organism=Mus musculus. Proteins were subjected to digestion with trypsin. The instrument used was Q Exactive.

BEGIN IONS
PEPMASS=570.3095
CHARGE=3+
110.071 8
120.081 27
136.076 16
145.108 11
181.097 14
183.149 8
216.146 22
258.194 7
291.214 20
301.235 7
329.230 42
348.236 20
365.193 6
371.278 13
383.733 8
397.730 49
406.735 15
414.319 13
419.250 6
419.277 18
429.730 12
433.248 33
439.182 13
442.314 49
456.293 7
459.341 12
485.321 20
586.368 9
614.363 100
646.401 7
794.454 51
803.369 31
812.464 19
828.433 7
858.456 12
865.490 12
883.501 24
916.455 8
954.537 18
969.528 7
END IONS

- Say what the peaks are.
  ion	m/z
y1+	291.214
y2+	348.236
y3+	419.277
y5+	646.401
b2+	365.193
b6+	803.369
b7+	916.455
Imm-F	120.081
Imm-Y	136.076
cleaved tag	145.108

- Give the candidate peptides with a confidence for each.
  1. [iTRAQ4plex]-GYPPEDIFNLAGK[iTRAQ4plex]: 99%

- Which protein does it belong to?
  N-acetylneuraminate-9-phosphate synthase (Nans, Q99J77), residues 321 to 333.